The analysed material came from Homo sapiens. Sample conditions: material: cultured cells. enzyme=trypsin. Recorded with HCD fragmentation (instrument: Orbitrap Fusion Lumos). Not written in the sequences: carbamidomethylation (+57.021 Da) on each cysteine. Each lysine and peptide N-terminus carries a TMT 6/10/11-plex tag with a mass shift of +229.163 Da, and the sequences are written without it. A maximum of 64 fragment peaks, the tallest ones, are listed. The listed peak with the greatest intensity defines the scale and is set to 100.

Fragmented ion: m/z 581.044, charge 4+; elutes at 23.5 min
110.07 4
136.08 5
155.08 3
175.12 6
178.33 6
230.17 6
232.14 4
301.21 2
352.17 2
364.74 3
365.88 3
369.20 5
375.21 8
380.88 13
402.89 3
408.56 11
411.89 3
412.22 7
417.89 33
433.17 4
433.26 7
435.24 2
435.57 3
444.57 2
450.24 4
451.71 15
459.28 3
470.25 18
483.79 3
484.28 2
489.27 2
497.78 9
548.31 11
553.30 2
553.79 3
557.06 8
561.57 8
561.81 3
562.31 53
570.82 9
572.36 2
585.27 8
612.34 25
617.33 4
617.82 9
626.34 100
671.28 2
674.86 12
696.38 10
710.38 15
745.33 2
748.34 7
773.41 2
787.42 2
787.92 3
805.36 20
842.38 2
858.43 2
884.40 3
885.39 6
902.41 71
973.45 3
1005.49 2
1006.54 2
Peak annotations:
b9++ 626.34
y8 902.41
b8++ 562.31
b9+++ 417.89
y7 805.36
y4 470.25
b11++ 710.38
y8++ 451.71
b10++ 674.86
b7++ 497.78
b9-NH3++ 617.82
b8+++ 375.21
y5 585.27
b6++ 433.26
y6 748.34
intact tag 230.17
y1 175.12
y8-NH3 885.39
Y immonium 136.08
y3 369.20
b9-H2O++ 617.33
y2 232.14
H immonium 110.07
b10+++ 450.24
int(PGYD) 433.17
y8-H2O 884.40
b5++ 364.74
int(PG) 155.08
b8-NH3++ 553.79
b13++ isotope 787.92
y9 973.45
b3 459.28
b13++ 787.42
b4 572.36
y3-NH3 352.17
b7-NH3++ 489.27
b1 301.21
b8-H2O++ 553.30
int(PGYDTH) 671.28
Likeliest peptide: ASALRHEEQPAPGYDTHGR, high, 99%
Monoisotopic mass: 2320.1511 Da; Intensity explained: 76%; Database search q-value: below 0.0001; From protein: Tight junction protein 1 (TJP1, Q07157); Position in protein: 1152-1170